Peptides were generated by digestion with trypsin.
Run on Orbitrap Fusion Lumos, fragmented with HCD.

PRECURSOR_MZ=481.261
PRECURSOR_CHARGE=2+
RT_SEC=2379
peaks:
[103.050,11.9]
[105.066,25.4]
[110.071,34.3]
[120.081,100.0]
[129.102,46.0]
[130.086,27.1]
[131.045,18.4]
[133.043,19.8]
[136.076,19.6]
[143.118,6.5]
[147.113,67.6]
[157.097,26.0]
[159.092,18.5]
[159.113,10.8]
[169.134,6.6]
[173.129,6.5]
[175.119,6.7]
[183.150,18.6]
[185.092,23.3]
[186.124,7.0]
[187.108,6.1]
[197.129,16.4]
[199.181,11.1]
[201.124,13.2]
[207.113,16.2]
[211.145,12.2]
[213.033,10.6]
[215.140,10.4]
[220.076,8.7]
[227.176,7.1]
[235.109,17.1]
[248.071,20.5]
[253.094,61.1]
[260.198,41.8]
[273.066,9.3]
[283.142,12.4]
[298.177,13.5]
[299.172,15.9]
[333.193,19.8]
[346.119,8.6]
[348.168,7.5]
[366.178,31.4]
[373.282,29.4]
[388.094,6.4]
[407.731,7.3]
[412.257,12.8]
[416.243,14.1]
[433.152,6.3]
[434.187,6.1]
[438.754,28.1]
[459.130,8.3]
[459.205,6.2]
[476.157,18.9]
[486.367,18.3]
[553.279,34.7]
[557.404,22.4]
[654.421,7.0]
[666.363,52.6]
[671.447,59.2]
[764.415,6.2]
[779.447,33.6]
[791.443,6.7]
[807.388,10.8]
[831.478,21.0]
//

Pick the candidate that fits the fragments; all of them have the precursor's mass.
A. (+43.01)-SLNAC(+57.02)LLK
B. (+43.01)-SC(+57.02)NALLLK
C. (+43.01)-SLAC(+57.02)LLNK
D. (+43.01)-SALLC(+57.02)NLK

Select B ((+43.01)-SC(+57.02)NALLLK). b and y ions matched to peaks: 6 for A, 10 for B, 4 for C and 5 for D.

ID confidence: very likely
Fragment assignments: 103.050 a1, 129.102 y1-H2O, 130.086 y1-NH3, 131.045 b1, 133.043 Imm-C(cam), 147.113 y1, 260.198 y2, 273.066 b2-H2O, 299.172 int(NAL), 346.119 int(C(+57.02)NA), 373.282 y3, 388.094 b3-NH3, 407.731 y7-NH3++, 412.257 int(NALL), 416.243 y7++, 459.130 b4-NH3, 459.205 int(C(+57.02)NAL), 476.157 b4, 486.367 y4, 557.404 y5, 654.421 y6-NH3, 671.447 y6, 831.478 y7